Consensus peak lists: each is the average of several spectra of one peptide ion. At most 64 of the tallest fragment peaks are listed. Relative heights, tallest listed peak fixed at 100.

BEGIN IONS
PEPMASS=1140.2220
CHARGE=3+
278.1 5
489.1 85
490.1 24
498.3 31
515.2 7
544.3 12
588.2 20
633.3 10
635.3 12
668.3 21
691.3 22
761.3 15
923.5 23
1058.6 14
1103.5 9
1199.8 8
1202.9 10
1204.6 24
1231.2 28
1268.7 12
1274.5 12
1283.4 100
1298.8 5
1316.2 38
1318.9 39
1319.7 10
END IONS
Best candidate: DIMEMVAPAGPM[Oxidation]YQAGTLSGNPLAM[Oxidation]TAGIHTLK
ID confidence: tentative
Assignments: y4 = 498.3; y6 = 668.3; y10 = 1058.6; y12 = 1268.7; y23(2+) = 1202.9; y24(2+) = 1231.2; b4 = 489.1; a6 = 691.3; b4 iso1 = 490.1

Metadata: Sample origin: Zea mays. Fragmentation | HCD. Expect fragment mass errors of up to 0.5 m/z.